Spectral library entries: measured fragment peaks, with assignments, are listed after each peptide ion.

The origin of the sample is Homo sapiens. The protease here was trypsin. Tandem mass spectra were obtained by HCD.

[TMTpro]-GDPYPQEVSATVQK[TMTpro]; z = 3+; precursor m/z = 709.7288
110.071	70	?
115.087	77	?
136.076	74	imm(Y)
169.098	11	?
173.129	32	int(TV-28)
183.113	14	int(TV-18)
198.124	33	int(PQ-28)
201.123	19	int(TV)
226.119	265	int(PQ)
230.171	32	?
233.180	22	?
242.113	32	int(SAT-18)
258.108	23	int(QE)
260.124	13	int(SAT)
281.189	15	?
281.679	15	y2-17^2
290.193	10	y2^2
298.140	16	?
305.215	43	whole tag
327.167	34	?
338.135	37	?
341.182	21	?
355.161	375	int(PQE)
357.176	11	int(QEV)
362.238	19	b1
388.290	28	?
407.157	12	?
417.721	14	?
418.301	18	?
426.234	25	?
437.203	15	?
450.319	10	?
451.321	233	y1
452.285	28	?
454.229	58	int(PQEV)
476.260	11	?
477.264	276	b2
481.750	26	?
506.224	17	?
523.250	21	?
538.354	30	?
541.259	19	int(PQEVS)
546.271	52	?
550.390	11	?
551.353	53	?
561.369	39	y2-18
562.352	104	y2-17
574.316	91	b3
578.376	12	?
579.379	286	y2
595.376	13	?
615.277	10	int(PYPQE)
637.425	60	?
674.455	15	?
678.447	94	y3
695.334	11	?
719.444	13	?
736.377	40	?
736.489	30	?
737.379	999	b4
756.922	15	?
779.495	97	y4
837.537	25	?
848.487	19	?
850.534	42	y5
919.553	31	y6-18
934.498	11	a6
937.564	75	y6
962.491	50	b6
1036.636	15	y7
1089.591	14	?
1091.534	67	b7
1190.608	15	b8
1257.737	14	?
1258.719	11	?
Confidence: 0.99

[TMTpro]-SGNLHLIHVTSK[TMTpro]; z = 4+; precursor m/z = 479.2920
110.071	999	imm(H)
115.086	19	?
120.069	13	?
120.080	39	?
136.075	183	?
161.091	15	int(TS-28)
166.061	28	?
169.133	47	?
173.128	15	int(VT-28)
175.118	17	?
189.087	12	int(TS)
197.128	15	?
201.123	14	int(VT)
207.124	15	?
209.138	17	int(HV-28)
223.155	50	int(LH-28)
227.748	16	?
230.171	48	?
232.177	12	?
234.123	16	?
235.119	12	?
237.134	27	int(HV)
248.194	12	?
251.150	55	int(LH)
258.167	15	?
272.164	12	?
279.143	15	?
305.215	102	whole tag
308.171	13	?
322.241	15	?
323.225	35	?
346.223	27	?
348.257	11	?
364.232	70	int(LHL)
376.252	22	?
388.289	42	?
392.251	28	b1
393.233	106	?
398.717	18	b5-17^2
405.280	11	?
406.262	24	?
406.729	28	?
407.231	457	b5^2
418.301	11	?
433.274	72	?
434.257	10	?
436.255	50	?
438.267	18	y5^2
442.275	11	?
449.268	47	b2
451.321	219	y1
455.257	10	b6-17^2
463.271	18	?
463.773	340	b6^2
464.767	20	?
465.263	13	?
466.295	12	?
468.278	18	?
470.789	13	?
492.627	10	?
501.291	12	int(HLIH)
506.317	26	?
508.340	13	?
515.326	13	?
520.313	143	b7^2
521.304	29	?
535.316	29	a3
537.353	12	?
538.352	239	y2
543.323	36	?
546.357	59	?
548.373	11	?
549.339	74	?
562.310	12	?
563.311	193	b3
565.843	10	?
571.333	11	?
574.844	43	?
580.327	13	b8-17^2
582.360	33	?
584.355	15	?
588.843	44	b8^2
621.389	15	y3-18
638.387	14	?
639.399	224	y3
648.396	57	a4
675.389	13	?
676.320	11	?
676.395	272	b4
681.424	12	?
709.419	20	?
712.407	31	?
738.467	45	y4
780.487	10	?
813.452	49	b5
852.458	15	?
875.527	13	y5
898.543	10	a6
926.537	24	b6
1039.623	45	b7
Confidence: 0.99

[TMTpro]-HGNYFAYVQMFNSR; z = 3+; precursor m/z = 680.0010
110.071	60	imm(H)
112.087	23	imm(R-17)
117.102	18	?
119.049	21	?
120.081	372	imm(F)
136.075	705	imm(Y)
158.092	31	y1-17
167.081	26	?
172.071	21	int(GN)
175.119	123	y1
184.108	17	?
191.117	18	int(FA-28)
207.112	38	int(AY-28)
207.643	97	?
219.112	21	int(FA)
221.640	148	b1^2
228.134	67	int(VQ)
230.171	27	?
232.111	22	int(QM-28)
235.107	32	int(AY)
235.144	76	int(YV-28)
236.156	25	?
245.124	41	y2-17
250.118	24	?
250.151	107	b2^2
251.121	25	int(MF-28)
258.664	18	?
260.105	34	int(QM)
262.119	28	int(FN)
262.150	45	y2
263.138	24	int(YV)
271.672	25	?
279.116	18	int(MF)
283.144	35	?
284.662	91	?
288.203	31	?
293.175	227	?
298.168	25	b3-18^2
305.215	45	whole tag
306.671	36	?
307.173	999	b3^2
334.175	21	int(AYV)
342.140	28	?
359.167	65	y3-17
365.702	49	?
366.194	169	?
374.206	22	?
374.707	631	?
376.193	51	y3
379.700	29	b4-18^2
382.175	26	int(YFA)
382.678	31	y6-18^2
388.204	30	?
388.704	756	b4^2
391.197	39	int(YVQ)
407.174	21	int(QMF)
414.279	44	a1
439.236	31	?
439.728	131	?
442.274	143	b1
448.241	314	?
451.320	40	?
453.726	17	b5-17^2
462.238	215	b5^2
477.302	22	?
489.204	18	?
489.246	22	b6-17^2
497.757	186	b6^2
499.295	93	b2
506.234	46	y4-17
516.322	19	?
523.261	160	y4
585.342	42	a3
598.365	47	?
613.338	328	b3
621.388	28	?
637.275	26	y5-17
654.300	253	y5
747.320	18	?
748.405	81	a4
764.348	50	y6-18
765.334	123	y6-17
776.400	163	b4
782.358	438	y6
814.438	31	?
864.405	20	y7-17
881.426	309	y7
895.475	35	a5
923.471	80	b5
994.506	96	b6
1027.460	26	y8-17
1044.490	303	y8
1098.500	22	y9-17
1115.527	290	y9
1157.564	25	b7
1198.701	20	?
1199.702	23	?
1201.709	21	?
1202.709	31	?
1262.594	75	y10
Confidence: 0.99

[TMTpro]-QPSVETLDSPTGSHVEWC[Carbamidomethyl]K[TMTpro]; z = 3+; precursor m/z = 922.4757
110.071	667	imm(H)
110.197	47	?
115.377	41	?
116.421	43	?
116.511	37	?
136.076	53	?
151.122	37	?
157.096	48	int(PS-28)
175.119	90	?
185.092	81	int(PS)
187.071	48	?
209.140	87	?
227.752	207	?
230.170	288	?
233.181	90	?
248.195	54	?
251.151	48	?
259.092	51	?
305.216	293	whole tag
321.670	44	?
322.241	73	?
323.226	63	?
325.150	78	?
348.167	64	?
349.712	46	?
352.950	48	?
368.726	42	?
376.253	83	?
379.208	50	?
388.289	75	?
390.309	54	?
403.195	49	?
405.279	285	a1
413.201	93	int(PSVE)
423.238	41	?
433.273	999	b1
451.320	404	y1
464.755	47	?
465.257	54	?
496.240	64	?
538.354	57	?
539.259	65	?
549.237	71	?
579.286	72	int(PTGSHV)
581.805	54	y6^2
582.305	77	y6^2 13C
599.345	60	b3-18
611.351	420	y2
617.356	134	b3
666.322	55	?
688.433	48	a4
716.424	163	b4
742.362	81	?
753.381	53	?
759.471	77	?
795.363	88	?
796.405	44	y11^2
796.896	55	?
797.428	355	y3
845.468	226	b5
851.547	53	?
856.946	85	?
870.943	60	b14^2
871.435	97	?
890.521	59	?
908.462	62	y4-18
911.463	49	b15-18^2
914.032	57	?
926.472	481	y4
946.515	149	b6
985.496	72	?
993.499	76	?
1025.537	247	y5
1041.602	47	b7-18
1059.602	56	b7
1070.513	48	?
1158.579	79	?
1163.609	55	?
1167.573	131	?
1174.624	267	b8
1249.621	71	y7
1261.660	170	b9
1274.582	47	?
1294.646	61	?
1305.642	77	?
1309.610	58	?
1380.692	54	?
1407.683	64	y9
1436.674	64	?
1504.748	68	y10
1505.751	73	y10 13C
1604.809	48	?
1683.898	81	?
1686.876	62	?
1687.898	81	?
1688.922	74	?
2015.696	47	?
Confidence: 0.99

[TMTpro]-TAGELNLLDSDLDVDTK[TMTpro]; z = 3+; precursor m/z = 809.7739
110.071	251	?
112.087	45	?
115.087	50	?
120.080	249	?
136.075	701	?
141.102	49	?
155.081	44	?
159.091	222	?
169.097	109	?
175.119	247	?
183.112	45	?
185.092	81	?
187.108	54	?
200.139	59	?
201.123	69	?
203.066	55	?
216.097	85	?
228.134	221	?
229.118	118	?
230.171	103	?
232.140	64	?
233.182	75	?
255.145	45	?
256.129	47	?
257.640	117	?
283.139	92	?
287.141	49	?
295.139	218	?
299.138	50	?
305.215	141	whole tag
313.150	315	?
318.092	60	int(DSD)
323.226	83	?
344.146	52	int(DLD)
384.188	49	?
388.289	77	?
388.729	163	?
398.239	59	?
406.263	122	b1
413.166	57	?
417.220	95	?
418.300	83	?
426.233	140	?
431.176	101	int(LDSD)
434.258	118	?
445.749	100	?
451.321	525	y1
454.240	55	?
477.301	101	b2
495.254	56	?
497.244	114	?
502.291	175	?
512.248	45	?
513.267	73	?
514.272	999	?
534.321	101	b3
547.342	96	?
550.389	60	?
552.369	359	y2
559.269	64	?
586.297	84	?
618.380	85	?
627.354	225	?
649.384	89	y3-18
651.437	49	?
658.315	80	?
661.420	44	?
663.364	839	b4
667.395	568	y3
676.326	101	?
748.483	120	?
766.462	205	y4
775.421	54	?
775.914	66	?
776.448	419	b5
782.394	116	?
790.417	297	?
862.499	56	a6
867.485	54	?
877.490	59	?
881.491	259	y5
890.490	812	b6
895.483	178	?
953.480	261	?
975.581	59	a7
994.573	48	y6
1003.574	297	b7
1018.597	55	?
1024.517	59	?
1081.538	206	?
1116.664	83	b8
1127.597	46	?
1133.094	57	?
1133.590	172	?
1210.600	99	?
1231.685	55	b9
1297.626	60	?
1458.792	49	?
1464.709	112	?
1465.719	159	?
Confidence: 0.99

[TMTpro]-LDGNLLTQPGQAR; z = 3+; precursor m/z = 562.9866
110.072	10	?
112.087	12	imm(R-17)
119.081	48	?
155.081	14	int(PG)
158.092	23	y1-17
172.071	29	int(GN)
172.108	12	?
175.119	109	y1
186.087	22	int(GQ)
187.144	13	int(LT-28)
195.076	21	?
195.656	10	?
197.128	17	int(LT-18)
209.092	19	?
212.103	13	int(TQ-18)
214.155	12	?
215.138	25	int(LT)
229.129	20	y2-17
230.113	57	int(TQ)
240.133	15	?
246.156	30	y2
255.144	18	?
257.124	10	int(GQA)
264.648	69	y5^2
267.166	12	?
269.087	15	?
283.140	95	int(QPG)
287.098	15	int(DGN)
305.214	27	whole tag
319.672	28	?
321.183	13	?
325.186	12	?
326.182	14	?
330.190	12	?
337.150	22	?
340.161	21	?
352.698	13	?
354.177	52	int(PGQA)
371.203	21	?
374.214	20	y3
377.726	14	?
390.304	22	a1
394.172	14	?
397.180	12	?
409.241	22	?
414.209	18	y4-17
418.299	120	b1
431.235	92	y4
468.254	27	?
494.233	23	?
498.790	11	?
507.299	17	?
510.277	10	?
511.261	124	y5-17
515.815	21	?
528.287	729	y5
533.326	148	b2
590.347	161	b3
607.373	14	?
621.308	16	?
638.334	33	?
639.320	81	y6-17
656.345	121	y6
659.365	17	?
676.394	122	a4
686.379	14	b4-18
696.340	21	?
703.388	29	?
704.389	999	b4
713.365	31	?
739.383	18	y7-18
740.370	17	y7-17
757.392	481	y7
789.478	123	a5
800.453	11	b5-17
816.471	14	?
817.473	352	b5
852.465	33	y8-18
870.476	113	y8
930.555	28	b6
1013.596	19	b7-18
Confidence: 0.99